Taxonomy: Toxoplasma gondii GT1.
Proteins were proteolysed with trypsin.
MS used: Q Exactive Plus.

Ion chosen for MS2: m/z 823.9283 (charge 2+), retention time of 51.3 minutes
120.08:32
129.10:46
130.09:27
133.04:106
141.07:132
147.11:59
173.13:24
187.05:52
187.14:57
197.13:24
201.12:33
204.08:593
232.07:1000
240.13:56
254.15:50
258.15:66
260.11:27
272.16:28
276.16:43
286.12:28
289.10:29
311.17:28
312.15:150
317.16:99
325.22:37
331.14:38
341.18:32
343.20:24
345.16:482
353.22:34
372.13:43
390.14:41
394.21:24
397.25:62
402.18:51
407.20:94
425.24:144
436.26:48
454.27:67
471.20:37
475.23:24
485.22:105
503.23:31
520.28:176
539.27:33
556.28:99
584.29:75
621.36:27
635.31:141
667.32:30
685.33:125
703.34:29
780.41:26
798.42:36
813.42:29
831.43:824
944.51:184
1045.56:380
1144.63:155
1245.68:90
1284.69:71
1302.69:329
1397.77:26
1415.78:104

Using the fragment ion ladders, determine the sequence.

Precursor m/z 823.9283 at 2+ works out to 1645.842 Da neutral mass.

y ions, from the C-terminus, starting at water plus a proton (19.018):
y1 147.11: +128.09 = K
y2 276.16: +129.05 = E
y3 407.20: +131.04 = M
y4 520.28: +113.08 = L/I
y5 635.31: +115.03 = D
y7 831.43: +196.12 = a gap that fits P + V (order open)
y8 944.51: +113.08 = L/I
y9 1045.56: +101.05 = T
y10 1144.63: +99.07 = V
y11 1245.68: +101.05 = T
y12 1302.69: +57.01 = G
y13 1415.78: +113.09 = L/I
From the last y ion up to MH+: 231.07 = a gap that fits A + C(+57.02) (order open)

With a proton (1.007) as the starting point, the b ladder from the N-terminus reads:
b2 232.07: +231.06 = a gap that fits A + C(+57.02) (order open)
b3 345.16: +113.09 = L/I
b4 402.18: +57.02 = G
b5 503.23: +101.05 = T
b7 703.34: +200.11 = a gap that fits L/I + S, or T + V (order open)

So far the sequence reads [231.06]LGTVTL[196.12]DLMEK, with masses in place of the unread parts. Read L as L or I.

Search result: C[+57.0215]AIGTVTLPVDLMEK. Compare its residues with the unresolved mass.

Gap 231.06 -> C[+57.0215]A (231.068)
Gap 196.12 -> PV (196.121)
Total: 1645.842 Da calculated, 1645.842 Da from the precursor.

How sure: confident, 99%
Annotation: 232.07 (b_2), 831.43 (y_7), 204.08 (a_2), 345.16 (b_3), 1045.56 (y_9), 1302.69 (y_12), 944.51 (y_8), 520.28 (y_4), 1144.63 (y_10), 312.15 (int(PVD)), 425.24 (int(LPVD)), 635.31 (y_5), 685.33 (int(PVDLME)), 133.04 (a_1), 485.22 (b_5-H2O), 1415.78 (y_13), 317.16 (a_3), 556.28 (int(PVDLM)), 407.20 (y_3), 1245.68 (y_11), 584.29 (b_6-H2O), 1284.69 (y_12-H2O), 258.15 (y_2-H2O), 147.11 (y_1), 402.18 (b_4), 254.15 (int(IGT-H2O)), 129.10 (y_1-H2O), 276.16 (y_2), 798.42 (b_8-H2O), 201.12 (int(TV)), 503.23 (b_5), 813.42 (y_7-H2O), 703.34 (b_7), 272.16 (int(IGT)), 130.09 (y_1-NH3), 1397.77 (y_13-H2O), 173.13 (int(TV-CO)), 475.23 (a_5), 343.20 (int(AIGT)), 197.13 (int(PV))